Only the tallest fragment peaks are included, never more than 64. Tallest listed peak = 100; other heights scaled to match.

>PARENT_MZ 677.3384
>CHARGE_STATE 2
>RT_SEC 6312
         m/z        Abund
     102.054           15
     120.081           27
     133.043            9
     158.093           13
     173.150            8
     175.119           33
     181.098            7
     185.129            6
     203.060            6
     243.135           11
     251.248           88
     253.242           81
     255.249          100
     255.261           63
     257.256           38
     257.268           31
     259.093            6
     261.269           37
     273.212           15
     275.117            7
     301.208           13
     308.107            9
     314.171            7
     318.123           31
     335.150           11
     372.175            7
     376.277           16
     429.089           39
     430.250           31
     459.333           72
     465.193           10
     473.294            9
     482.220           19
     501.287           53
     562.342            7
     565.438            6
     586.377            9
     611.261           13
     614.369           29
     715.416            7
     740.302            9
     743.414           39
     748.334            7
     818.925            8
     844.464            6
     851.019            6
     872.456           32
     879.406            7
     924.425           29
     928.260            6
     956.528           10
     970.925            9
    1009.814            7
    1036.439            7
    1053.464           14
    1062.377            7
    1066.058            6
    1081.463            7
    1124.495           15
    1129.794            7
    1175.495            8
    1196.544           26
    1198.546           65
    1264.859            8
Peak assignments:
* 501.287 = b3
* 743.414 = b5
* 175.119 = y1
* 872.456 = b6
* 318.123 = y2-NH3
* 430.250 = b2
* 614.369 = b4
* 924.425 = y7
* 120.081 = F immonium
* 482.220 = y3
* 102.054 = E immonium
* 273.212 = a1
* 1053.464 = y8
* 158.093 = y1-NH3
* 301.208 = b1
* 611.261 = y4
* 335.150 = y2
* 465.193 = y3-NH3
* 740.302 = y5
* 133.043 = C(cam) immonium
* 473.294 = a3
* 586.377 = a4
* 715.416 = a5
* 372.175 = internal LEE
* 1036.439 = y8-NH3
* 314.171 = internal EAL
* 844.464 = a6
Peptide call: [+229.1629]-AEALEEFC[+57.0215]R
Certainty: 99%
PTMs: a TMT 6/10/11-plex tag on the N-terminus and carbamidomethylation on C8; Molecular formula: C55[13C]4H93N14[15N]O19S; Calculated mass: 1352.6597 Da; Explained intensity: 37%; Cleavages seen: 8 of 8; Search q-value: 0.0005; Precursor neutral mass: 1352.662 Da; Order not fixed by the main ion series: none

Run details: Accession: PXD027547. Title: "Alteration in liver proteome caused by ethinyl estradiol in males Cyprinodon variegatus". This sample is of Cyprinodon variegatus origin. Liver proteins extracted in urea/thiourea/CHAPS by sonication, acetone precipitated, trypsin digested, TMT10-plex labelled, pooled, high-pH reversed-phase fractionated into 8 fractions; nanoLC (EASY-nLC) ESI-MS/MS on LTQ Orbitrap Elite. Experimental condition: run type: fraction series; material: liver; sex: male; TMT mix: 5 ethinyl estradiol 100 ng/L pools and 5 solvent control (DMSO) pools; time: 7 days exposure. The digestion used trypsin. Spectra from LTQ Orbitrap Elite.